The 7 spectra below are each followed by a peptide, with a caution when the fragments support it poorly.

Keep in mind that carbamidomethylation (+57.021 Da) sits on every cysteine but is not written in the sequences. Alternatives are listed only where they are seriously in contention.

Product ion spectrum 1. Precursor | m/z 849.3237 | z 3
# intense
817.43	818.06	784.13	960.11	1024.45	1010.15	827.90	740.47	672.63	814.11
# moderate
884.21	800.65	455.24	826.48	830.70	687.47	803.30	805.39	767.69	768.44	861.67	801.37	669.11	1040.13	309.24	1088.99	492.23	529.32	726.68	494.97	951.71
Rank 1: none found

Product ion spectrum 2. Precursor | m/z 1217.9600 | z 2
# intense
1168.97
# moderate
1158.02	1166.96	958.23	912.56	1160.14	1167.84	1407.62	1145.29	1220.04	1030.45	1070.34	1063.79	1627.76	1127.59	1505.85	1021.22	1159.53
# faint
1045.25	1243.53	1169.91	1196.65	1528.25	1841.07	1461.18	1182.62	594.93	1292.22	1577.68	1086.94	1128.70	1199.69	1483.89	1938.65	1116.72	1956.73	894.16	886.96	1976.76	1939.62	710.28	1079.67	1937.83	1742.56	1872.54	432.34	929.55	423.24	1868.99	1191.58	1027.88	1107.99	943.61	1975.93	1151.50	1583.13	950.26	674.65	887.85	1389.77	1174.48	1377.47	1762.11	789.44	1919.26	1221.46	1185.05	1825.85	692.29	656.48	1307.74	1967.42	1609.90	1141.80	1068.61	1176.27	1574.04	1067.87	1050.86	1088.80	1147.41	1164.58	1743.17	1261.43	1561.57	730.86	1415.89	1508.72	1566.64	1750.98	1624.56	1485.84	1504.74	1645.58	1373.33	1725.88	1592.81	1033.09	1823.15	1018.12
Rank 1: SN[Deamidated]GYGDDGYDFDGS[Phospho]DDEIATLK
Confidence: 95%
Mods: deamidation on N2 and phosphorylation on S14 | Formula: C99H140N23O47P | Precursor mass error: +1.8 ppm
Marked peaks: 432.34 y4+, 674.65 y6+ +EI, 789.44 y7+ +D, 1243.53 y11+, 1505.85 y13+ +DF, 1725.88 y15+ +GY, 423.24 b4+, 710.28 b7+ +GDD, 656.48 y6-H2O+, 1030.45 y10-H3PO4+, 1407.62 y13-H3PO4+, 1627.76 y15-H3PO4+, 1937.83 y17-H2O+, 958.23 y18-H3PO4++, 692.29 b7-H2O+, 912.56 b9-H2O+, 1976.76 b19-H3PO4+, 1168.97 p-H3PO4++, 1938.65 y17-H2O+ isotope

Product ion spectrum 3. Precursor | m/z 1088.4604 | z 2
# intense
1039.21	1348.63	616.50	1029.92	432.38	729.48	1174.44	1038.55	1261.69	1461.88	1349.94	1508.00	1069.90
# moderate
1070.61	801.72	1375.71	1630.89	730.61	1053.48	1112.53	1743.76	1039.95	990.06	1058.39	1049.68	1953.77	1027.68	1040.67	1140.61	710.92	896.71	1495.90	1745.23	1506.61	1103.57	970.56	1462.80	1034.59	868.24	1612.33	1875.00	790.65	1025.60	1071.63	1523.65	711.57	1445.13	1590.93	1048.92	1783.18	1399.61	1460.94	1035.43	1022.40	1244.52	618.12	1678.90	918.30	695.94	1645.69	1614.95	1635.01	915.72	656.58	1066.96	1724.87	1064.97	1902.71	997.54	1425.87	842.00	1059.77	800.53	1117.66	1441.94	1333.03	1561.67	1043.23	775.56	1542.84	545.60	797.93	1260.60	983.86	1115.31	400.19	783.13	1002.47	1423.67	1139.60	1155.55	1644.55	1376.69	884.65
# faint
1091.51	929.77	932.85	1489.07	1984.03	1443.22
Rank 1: no reliable match

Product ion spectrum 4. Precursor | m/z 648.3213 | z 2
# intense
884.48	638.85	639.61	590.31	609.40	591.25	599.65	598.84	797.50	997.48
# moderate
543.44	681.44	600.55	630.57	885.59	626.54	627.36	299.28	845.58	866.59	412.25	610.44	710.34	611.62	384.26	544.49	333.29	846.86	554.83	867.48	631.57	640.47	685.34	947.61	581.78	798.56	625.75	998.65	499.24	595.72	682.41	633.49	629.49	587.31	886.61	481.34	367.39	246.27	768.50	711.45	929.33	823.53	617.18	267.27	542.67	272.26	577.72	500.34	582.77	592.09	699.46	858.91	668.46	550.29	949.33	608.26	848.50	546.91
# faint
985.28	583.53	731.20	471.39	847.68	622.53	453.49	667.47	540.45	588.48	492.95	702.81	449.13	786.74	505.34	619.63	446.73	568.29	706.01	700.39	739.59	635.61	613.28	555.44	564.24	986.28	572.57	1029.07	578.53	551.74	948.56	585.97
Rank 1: IGQISSS[Phospho]PLSAR
Confidence: 85%
Runners-up: IGQISS[Phospho]SPLSAR 15%
Mods: phosphorylation on S7 | Formula: C51H91N16O21P | Precursor mass error: -0.1 ppm
Marked peaks for the first candidate: 246.27 y2+ +AR, 333.29 y3+ +S, 543.44 y5+ +PL, 710.34 y6+ +S[Phospho], 797.50 y7+ +S, 884.48 y8+ +S, 997.48 y9+ +I, 299.28 b3+ +IGQ, 412.25 b4+ +I, 699.46 y7-H3PO4+, 481.34 b5-H2O+, 568.29 b6-H2O+, 384.26 a4+, 471.39 a5+, 599.65 p-H3PO4++, 638.85 p-H2O++, 711.45 y6+ isotope, 798.56 y7+ isotope, 885.59 y8+ isotope, 998.65 y9+ isotope

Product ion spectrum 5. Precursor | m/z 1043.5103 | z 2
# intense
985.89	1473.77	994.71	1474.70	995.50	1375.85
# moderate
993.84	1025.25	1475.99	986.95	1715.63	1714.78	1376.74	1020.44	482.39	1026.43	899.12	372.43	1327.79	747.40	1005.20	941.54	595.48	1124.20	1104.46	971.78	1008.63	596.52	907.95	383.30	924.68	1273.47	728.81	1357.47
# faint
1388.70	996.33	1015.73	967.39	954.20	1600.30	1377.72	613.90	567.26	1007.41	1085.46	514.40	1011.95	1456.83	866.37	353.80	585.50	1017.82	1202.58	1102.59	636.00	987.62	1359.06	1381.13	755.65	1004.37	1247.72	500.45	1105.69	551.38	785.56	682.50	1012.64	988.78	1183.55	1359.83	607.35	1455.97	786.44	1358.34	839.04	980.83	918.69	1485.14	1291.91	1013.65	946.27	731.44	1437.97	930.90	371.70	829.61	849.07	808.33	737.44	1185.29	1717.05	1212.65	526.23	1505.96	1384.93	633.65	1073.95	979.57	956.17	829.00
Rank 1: LELSAVPSSYSS[Phospho]GQLDPKK
Confidence: 45%
Runners-up: LELSAVPSSYS[Phospho]SGQLDPKK 40%; LELSAVPSS[Phospho]YSSGQLDPKK 5%
Marked peaks for the first candidate: 372.43 y3+ +PKK, 785.56 y7+, 1202.58 y10+ +YSS[Phospho], 1473.77 y13+ +PSS, 514.40 b5+, 1714.78 b16+, 941.54 y9-H3PO4+, 1375.85 y13-H3PO4+, 1456.83 y13-NH3+, 595.48 b6-H2O+, 1388.70 b14-H3PO4+, 585.50 a6+, 682.50 a7+, 994.71 p-H3PO4++, 1474.70 y13+ isotope, 1715.63 b16+ isotope

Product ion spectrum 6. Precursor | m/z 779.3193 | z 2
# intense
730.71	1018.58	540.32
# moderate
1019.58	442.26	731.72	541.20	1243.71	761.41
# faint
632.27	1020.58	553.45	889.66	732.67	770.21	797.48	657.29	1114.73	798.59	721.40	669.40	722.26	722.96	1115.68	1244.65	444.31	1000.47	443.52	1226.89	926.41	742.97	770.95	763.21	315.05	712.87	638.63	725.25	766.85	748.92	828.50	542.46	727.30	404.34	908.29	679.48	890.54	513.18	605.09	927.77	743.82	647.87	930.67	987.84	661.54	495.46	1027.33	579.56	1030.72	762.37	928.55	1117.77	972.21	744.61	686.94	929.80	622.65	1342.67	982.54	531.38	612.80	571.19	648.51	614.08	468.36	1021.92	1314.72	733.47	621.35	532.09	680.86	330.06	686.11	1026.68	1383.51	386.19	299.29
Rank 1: TNVESTEKEPGAS[Phospho]E
Confidence: 99%
Mods: phosphorylation on S13 | Formula: C59H97N16O31P | Precursor mass error: -0.2 ppm | Protein's organism: Arabidopsis thaliana
Marked peaks: 540.32 y5+, 669.40 y6+ +E, 797.48 y7+ +K, 926.41 y8+ +E, 444.31 b4+, 761.41 b7+ +STE, 889.66 b8+ +K, 1018.58 b9+ +E, 1115.68 b10+ +P, 442.26 y5-H3PO4+, 828.50 y8-H3PO4+, 1243.71 b12+ or y11+, 730.71 p-H3PO4++, 541.20 y5+ isotope, 762.37 b7+ isotope, 890.54 b8+ isotope, 1019.58 b9+ isotope

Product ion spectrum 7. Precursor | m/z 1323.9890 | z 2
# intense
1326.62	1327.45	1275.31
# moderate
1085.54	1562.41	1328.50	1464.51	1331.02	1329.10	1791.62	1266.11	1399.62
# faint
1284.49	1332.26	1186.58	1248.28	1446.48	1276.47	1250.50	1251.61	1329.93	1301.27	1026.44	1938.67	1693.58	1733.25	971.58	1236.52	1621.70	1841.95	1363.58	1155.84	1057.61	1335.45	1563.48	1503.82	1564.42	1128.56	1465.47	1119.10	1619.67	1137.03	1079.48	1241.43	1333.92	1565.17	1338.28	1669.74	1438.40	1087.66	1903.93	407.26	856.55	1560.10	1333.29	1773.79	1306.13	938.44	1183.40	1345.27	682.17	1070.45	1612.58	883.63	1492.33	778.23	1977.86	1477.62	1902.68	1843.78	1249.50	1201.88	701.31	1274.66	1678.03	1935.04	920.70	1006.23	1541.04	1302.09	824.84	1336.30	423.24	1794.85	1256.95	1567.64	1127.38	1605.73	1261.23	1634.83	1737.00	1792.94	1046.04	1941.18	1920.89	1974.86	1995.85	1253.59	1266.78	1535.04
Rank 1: VEEKEES[Phospho]DEEDYGGDFGLFDEE
Confidence: 99%
Mods: phosphorylation on S7 | Formula: C109H152N23O52P | Precursor mass error: -2.3 ppm | Protein's organism: Arabidopsis thaliana
Marked peaks: 856.55 y7+, 971.58 y8+ +D, 1085.54 y10+ +GG, 1363.58 y12+ +DY, 1621.70 y14+ +EE, 1026.44 b8+, 1284.49 b10+ +EE, 1399.62 b11+ +D, 1562.41 b12+ +Y, 1619.67 b13+ +G, 1791.62 b15+ +GD, 1938.67 b16+ +F, 1057.61 b9-H3PO4+, 1186.58 b10-H3PO4+, 1464.51 b12-H3PO4+, 1693.58 b15-H3PO4+, 1079.48 b19-H3PO4++, 1275.31 p-H3PO4++, 1465.47 b12-H3PO4+ isotope, 1563.48 b12+ isotope

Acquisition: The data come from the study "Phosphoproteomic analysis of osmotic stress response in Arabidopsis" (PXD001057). The sample originates from Arabidopsis thaliana. Spectrometer: LTQ Orbitrap. Fragment tolerance: 0.5 m/z.